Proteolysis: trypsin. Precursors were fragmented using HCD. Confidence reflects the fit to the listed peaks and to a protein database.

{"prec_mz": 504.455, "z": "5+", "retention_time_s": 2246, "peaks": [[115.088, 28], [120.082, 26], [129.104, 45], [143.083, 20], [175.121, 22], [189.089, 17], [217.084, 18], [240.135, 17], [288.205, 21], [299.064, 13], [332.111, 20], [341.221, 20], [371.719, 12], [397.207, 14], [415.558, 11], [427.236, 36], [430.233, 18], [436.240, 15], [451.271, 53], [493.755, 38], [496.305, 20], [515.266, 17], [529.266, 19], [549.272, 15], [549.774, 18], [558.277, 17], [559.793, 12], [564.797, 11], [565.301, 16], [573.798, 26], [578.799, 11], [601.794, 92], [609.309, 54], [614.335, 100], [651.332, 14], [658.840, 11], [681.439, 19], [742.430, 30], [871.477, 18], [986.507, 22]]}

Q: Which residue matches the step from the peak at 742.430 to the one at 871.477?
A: The step is 129.047; glutamate (E) has residue mass 129.043 and matches it.

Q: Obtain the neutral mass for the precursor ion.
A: Take the m/z, subtract 1.00728, multiply what remains by 5, and you get 2517.239 Da.

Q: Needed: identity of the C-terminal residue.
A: Arginine, R.

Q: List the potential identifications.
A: AAEEKHKEFFVSEDEKYYLR
Confidence: firm

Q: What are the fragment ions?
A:
a(2)	115.088
immonium F	120.082
b(2)	143.083
y(1)	175.121
int. SE-28	189.089
int. SE	217.084
y(2)	288.205
int. SED	332.111
y(5)(2+)	371.719
y(6)-18(2+)	427.236
y(6)(2+)	436.240
y(3)	451.271
y(7)(2+)	493.755
b(5)	529.266
y(8)-18(2+)	549.272
y(8)-18(2+) 13C	549.774
y(8)(2+)	558.277
y(9)(2+)	601.794
b(10)(2+)	609.309
y(4)	614.335
y(10)(2+)	651.332
b(11)(2+)	658.840
y(5)	742.430
y(6)	871.477
y(7)	986.507

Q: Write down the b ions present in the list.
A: b2, b5, b10 and b11.

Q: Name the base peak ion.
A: The ion y(4) gives the peak at m/z 614.335; it corresponds to the last 4 residues (YYLR), charge 1+.

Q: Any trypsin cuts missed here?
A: Yes; the enzyme missed 3, after K5, K7 and K16.